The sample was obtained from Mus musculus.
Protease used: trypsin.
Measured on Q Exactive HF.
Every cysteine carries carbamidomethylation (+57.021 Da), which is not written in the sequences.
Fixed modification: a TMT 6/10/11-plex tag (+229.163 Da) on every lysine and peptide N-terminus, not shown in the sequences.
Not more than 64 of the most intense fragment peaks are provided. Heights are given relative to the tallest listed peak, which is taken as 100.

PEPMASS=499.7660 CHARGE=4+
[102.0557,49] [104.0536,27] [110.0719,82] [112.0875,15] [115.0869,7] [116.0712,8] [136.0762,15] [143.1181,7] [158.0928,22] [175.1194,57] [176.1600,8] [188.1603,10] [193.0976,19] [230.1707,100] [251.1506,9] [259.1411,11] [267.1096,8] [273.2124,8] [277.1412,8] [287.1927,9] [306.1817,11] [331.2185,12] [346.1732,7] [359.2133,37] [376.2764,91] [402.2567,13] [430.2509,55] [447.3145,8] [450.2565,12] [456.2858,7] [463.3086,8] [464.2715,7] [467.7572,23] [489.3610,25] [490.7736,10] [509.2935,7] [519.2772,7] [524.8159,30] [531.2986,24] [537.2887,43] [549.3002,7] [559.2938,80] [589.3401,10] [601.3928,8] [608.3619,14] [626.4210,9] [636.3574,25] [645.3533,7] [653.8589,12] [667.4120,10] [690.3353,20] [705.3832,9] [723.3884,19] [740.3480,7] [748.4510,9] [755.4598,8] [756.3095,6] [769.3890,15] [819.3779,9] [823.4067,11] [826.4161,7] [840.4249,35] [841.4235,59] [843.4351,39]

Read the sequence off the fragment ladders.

A precursor at m/z 499.7660 with charge 4+ means a neutral mass of 1995.035 Da.

y ladder (C-terminus first), start = water + proton (19.018):
y1 376.2764: +357.2586 = K(+229.16)
y2 489.3610: +113.0846 = L/I
y3 626.4210: +137.0600 = H
y4 755.4598: +129.0388 = E
Delta (MH+ - last y): 1240.58 = an open gap

b series, read from the N-terminus, starting from a proton (1.007):
b1 359.2133: +358.2060 = E with the terminal +229.16
b2 430.2509: +71.0376 = A
b3 559.2938: +129.0429 = E
b4 690.3353: +131.0415 = M
b5 819.3779: +129.0426 = E

Across the two ladders, b 819.3779 to the complement of y 755.4598: 422.21 = an open gap

Sequence with mass gaps: EAEME[422.21]EHLK. I and L are not distinguished.

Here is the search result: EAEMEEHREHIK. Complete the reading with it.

EHR accounts for the 422.21 gap (calc. 422.203).
Its calculated mass is 1995.025 Da, and the precursor gives 1995.035.

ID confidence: very high
Annotation: 376.2764 y1, 489.3610 y2, 626.4210 y3, 755.4598 y4, 456.2858 y5++, 524.8159 y6++, 589.3401 y7++, 653.8589 y8++, 359.2133 b1, 430.2509 b2, 559.2938 b3, 690.3353 b4, 819.3779 b5, 331.2185 a1, 402.2567 a2, 531.2986 a3, 251.1506 int HI, 267.1096 int EH, 102.0557 imm E, 104.0536 imm M, 110.0719 imm H, 112.0875 imm R-NH3, 230.1707 whole tag
Probable co-eluting peptide: GYSVSTR (2+, m/z 499.78): 175.1194 y1, 450.2565 b2, 537.2887 b3, 549.3002 y5, 636.3574 b4, 723.3884 b5